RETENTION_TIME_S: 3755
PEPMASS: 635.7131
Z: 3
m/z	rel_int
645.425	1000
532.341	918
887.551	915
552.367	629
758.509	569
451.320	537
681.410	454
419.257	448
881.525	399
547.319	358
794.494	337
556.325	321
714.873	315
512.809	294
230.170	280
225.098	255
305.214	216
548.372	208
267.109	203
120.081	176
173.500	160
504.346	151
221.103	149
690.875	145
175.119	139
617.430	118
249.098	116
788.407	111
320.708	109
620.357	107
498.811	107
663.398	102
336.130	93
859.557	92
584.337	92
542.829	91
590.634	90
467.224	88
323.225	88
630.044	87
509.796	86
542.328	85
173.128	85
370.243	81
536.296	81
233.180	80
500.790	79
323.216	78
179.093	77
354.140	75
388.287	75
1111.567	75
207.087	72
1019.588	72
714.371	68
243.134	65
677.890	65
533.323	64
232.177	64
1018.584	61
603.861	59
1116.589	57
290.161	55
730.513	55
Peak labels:
451.320 → y1
552.367 → y2
681.410 → y3
794.494 → y4
881.525 → y5
1018.584 → y6
509.796 → y6^2
419.257 → b1
532.341 → b2
645.425 → b3
758.509 → b4
887.551 → b5
512.809 → b6^2
556.325 → b7^2
663.398 → y3-H2O
500.790 → y6-H2O^2
547.319 → b7-H2O^2
603.861 → b8-H2O^2
504.346 → a2
617.430 → a3
730.513 → a4
859.557 → a5
630.044 → precursor-NH3^3
207.087 → int(HS-H2O)
225.098 → int(HS)
243.134 → int(LE)
249.098 → int(EH-H2O)
267.109 → int(EH)
336.130 → int(EHS-H2O)
354.140 → int(EHS)
467.224 → int(LEHS)
305.214 → intact tag
1019.588 → y6 isotope
Call: [+304.2071]-NLLLEHSLETK[+304.2071]
Posterior probability: 99%
Modifications: a TMTpro tag on the N-terminus and a TMTpro tag on K11 | Elemental formula: C73[13C]14H147N17[15N]4O25 | Monoisotopic mass: 1904.1228 Da | Mass error: -2.8 ppm | Intensity explained: 73% | Bond coverage: 10 of 10 | Precursor neutral mass: 1904.117 Da

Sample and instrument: Material from Rattus norvegicus was analysed. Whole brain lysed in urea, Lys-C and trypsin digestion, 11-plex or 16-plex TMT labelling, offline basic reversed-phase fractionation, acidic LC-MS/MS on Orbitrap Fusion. The sample: material: whole brain. The proteins were cleaved with trypsin. Tandem mass spectra were obtained on Orbitrap Fusion by means of HCD fragmentation.